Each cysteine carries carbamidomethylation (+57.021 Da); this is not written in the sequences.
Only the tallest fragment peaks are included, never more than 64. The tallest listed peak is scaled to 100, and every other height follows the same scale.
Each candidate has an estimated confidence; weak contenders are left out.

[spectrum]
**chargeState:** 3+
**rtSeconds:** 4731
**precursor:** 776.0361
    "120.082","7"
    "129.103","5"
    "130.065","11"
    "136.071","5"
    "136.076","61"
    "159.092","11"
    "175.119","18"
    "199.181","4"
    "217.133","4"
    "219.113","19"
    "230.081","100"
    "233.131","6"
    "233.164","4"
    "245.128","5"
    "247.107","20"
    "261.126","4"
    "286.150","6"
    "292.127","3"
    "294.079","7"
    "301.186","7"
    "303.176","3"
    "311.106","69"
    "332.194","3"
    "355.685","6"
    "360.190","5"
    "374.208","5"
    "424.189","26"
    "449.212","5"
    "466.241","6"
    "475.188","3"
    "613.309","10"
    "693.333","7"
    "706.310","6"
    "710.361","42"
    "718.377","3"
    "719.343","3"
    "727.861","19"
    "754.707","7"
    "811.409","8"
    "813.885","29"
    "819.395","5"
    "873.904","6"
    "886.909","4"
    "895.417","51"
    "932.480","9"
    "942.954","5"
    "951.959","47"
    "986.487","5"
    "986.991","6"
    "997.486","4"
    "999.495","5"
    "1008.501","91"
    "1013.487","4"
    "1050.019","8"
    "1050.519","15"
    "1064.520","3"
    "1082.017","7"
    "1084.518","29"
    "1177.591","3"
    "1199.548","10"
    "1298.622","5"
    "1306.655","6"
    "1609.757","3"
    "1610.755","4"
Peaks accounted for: 175.119: y1; 303.176: y2; 466.241: y3; 613.309: y4; 710.361: y5; 355.685: y5++; 811.409: y6; 997.486: y7; 1084.518: y8; 1199.548: y9; 1298.622: y10; 727.861: y11++; 813.885: y13++; 895.417: y14++; 951.959: y15++; 1008.501: y16++; 1082.017: y17++; 311.106: b2; 424.189: b3; 286.150: y2-NH3; 449.212: y3-NH3; 693.333: y5-NH3; 719.343: y11-NH3++; 886.909: y14-NH3++; 942.954: y15-H2O++; 999.495: y16-H2O++; 1050.019: y17-CH4SO++; 247.107: b2-CH4SO; 360.190: b3-CH4SO; 754.707: precursor-CH4SO+++; 217.133: internal PF-CO; 233.131: internal M[+15.9949]L-CO; 245.128: internal PF; 261.126: internal M[+15.9949]L; 292.127: internal YQ; 374.208: internal M[+15.9949]LL; 120.082: immonium F; 136.076: immonium Y; 159.092: immonium W; 1050.519: y17-CH4SO++ 13C
Interpretation: YM[+15.9949]LLYGDRVDSWTPFYQR
Certainty: confident
Intensity explained: 75%
Bonds covered: 16 of 17
Protein match: Contactin-associated protein 1 (CNTNAP1, P78357)
Taxon: Homo sapiens
Precursor neutral mass: 2325.086 Da

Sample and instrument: Sample: Homo sapiens. Sample details: clinical group: histologically normal; time: adult; material: frontal cortex; extract: basic reversed-phase peptide fractionation; method: basic reversed-phase fractionation, LTQ Orbitrap Elite; fraction: 23. For digestion, trypsin was used. MS2 fragmentation method: HCD.